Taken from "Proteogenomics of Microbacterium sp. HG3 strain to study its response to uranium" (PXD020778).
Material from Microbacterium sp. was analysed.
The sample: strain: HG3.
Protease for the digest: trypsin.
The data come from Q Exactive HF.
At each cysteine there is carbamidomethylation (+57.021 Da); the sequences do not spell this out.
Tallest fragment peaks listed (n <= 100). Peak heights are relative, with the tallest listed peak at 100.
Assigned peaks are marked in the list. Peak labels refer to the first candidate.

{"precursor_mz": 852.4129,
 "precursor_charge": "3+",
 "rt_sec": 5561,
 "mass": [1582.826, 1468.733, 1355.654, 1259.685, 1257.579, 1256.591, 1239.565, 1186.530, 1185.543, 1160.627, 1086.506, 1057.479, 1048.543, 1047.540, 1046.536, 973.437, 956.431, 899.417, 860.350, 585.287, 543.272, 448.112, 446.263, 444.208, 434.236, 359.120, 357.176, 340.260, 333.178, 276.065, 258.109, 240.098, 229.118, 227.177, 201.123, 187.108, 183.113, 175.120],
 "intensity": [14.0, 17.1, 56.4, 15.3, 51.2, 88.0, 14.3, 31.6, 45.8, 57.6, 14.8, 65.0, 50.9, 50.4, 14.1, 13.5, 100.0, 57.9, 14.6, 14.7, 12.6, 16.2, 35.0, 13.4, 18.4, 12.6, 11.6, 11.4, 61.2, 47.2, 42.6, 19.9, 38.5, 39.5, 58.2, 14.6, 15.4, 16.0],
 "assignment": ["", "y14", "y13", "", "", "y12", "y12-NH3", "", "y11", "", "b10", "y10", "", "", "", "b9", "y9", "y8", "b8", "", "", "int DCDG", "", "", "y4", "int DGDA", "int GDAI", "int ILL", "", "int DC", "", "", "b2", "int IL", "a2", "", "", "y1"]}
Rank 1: LDCDGDAILLLVAQTGPACHTGTR isolated at M+1 (good)
From protein: Phosphoribosyl-AMP cyclohydrolase (hisI, A0A4Y4B5G8) | Residues: 86-109